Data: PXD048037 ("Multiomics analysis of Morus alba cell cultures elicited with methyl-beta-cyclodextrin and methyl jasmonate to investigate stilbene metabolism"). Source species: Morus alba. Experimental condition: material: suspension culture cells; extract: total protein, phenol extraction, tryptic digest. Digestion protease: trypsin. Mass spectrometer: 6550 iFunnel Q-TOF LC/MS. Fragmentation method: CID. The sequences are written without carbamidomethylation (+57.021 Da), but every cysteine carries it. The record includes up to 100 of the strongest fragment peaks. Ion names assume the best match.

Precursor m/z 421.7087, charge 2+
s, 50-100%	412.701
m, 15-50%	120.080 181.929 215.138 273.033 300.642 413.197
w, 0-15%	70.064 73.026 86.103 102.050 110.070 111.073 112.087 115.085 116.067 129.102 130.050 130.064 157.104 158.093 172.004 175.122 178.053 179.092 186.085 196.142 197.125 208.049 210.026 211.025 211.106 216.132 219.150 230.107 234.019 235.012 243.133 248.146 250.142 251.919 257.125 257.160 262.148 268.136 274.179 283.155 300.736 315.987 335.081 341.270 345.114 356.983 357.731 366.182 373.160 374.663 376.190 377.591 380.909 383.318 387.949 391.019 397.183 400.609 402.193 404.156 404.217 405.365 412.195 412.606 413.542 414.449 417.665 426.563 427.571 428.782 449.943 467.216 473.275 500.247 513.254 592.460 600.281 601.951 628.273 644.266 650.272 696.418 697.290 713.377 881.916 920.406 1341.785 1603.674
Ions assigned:
- y2 +SR, 262.148
- y3 +N, 376.190
- y4 +H, 513.254
- y4²⁺, 257.125
- y5 +S, 600.281
- y5²⁺, 300.642
- y6 +L, 713.377
- b2 +EL, 243.133
- b4 +SH, 467.216
- y1-NH3, 158.093
- b6-H2O, 650.272
- a2, 215.138
- prec-H2O²⁺, 412.701
- prec-NH3²⁺, 413.197
- imm. H, 110.070
- imm. R-NH3, 112.087
Putative IDs:
- ELSHNSR: 0.95
Theoretical neutral mass: 841.4042 Da
Precursor mass error: -1.6 ppm
Bond coverage: 5 of 6
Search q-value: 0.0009
Stretches of unproven order: S6-R7